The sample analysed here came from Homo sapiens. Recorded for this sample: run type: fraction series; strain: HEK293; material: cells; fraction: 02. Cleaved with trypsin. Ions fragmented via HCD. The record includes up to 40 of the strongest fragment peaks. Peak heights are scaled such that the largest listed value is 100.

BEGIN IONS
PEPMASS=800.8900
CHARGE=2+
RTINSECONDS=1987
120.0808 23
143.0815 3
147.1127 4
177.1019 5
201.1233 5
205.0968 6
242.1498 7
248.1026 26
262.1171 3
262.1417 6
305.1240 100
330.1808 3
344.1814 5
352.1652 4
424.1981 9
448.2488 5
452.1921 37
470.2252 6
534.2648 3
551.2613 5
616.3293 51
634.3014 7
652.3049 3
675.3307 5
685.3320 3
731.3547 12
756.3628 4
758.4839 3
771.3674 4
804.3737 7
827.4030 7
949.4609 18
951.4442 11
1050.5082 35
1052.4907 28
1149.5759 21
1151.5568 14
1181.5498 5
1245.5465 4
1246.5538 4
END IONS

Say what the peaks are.
147.1127 y1 +K, 262.1417 y2 +D, 616.3293 y6, 731.3547 y7 +D, 949.4609 y9 +FA, 1050.5082 y10 +T, 1149.5759 y11 +V, 248.1026 b2 +[+43.0058]-GF, 305.1240 b3 +G, 452.1921 b4 +F, 551.2613 b5 +V, 652.3049 b6 +T, 344.1814 y3-NH3, 634.3014 b6-H2O, 424.1981 a4, 177.1019 internal FG-CO, 201.1233 internal VT, 205.0968 internal FG, 352.1652 internal FGF, 470.2252 internal PASVD, 120.0808 imm. F

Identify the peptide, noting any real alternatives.
1) [+43.0058]-GFGFVTFADPASVDK | 99%

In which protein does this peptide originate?
RNA-binding protein Musashi homolog 2 (MSI2, Q96DH6), residues 63 to 77.

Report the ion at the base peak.
Peak at m/z 305.1240, assigned b3: the first 3 residues (GFG), charge 1+.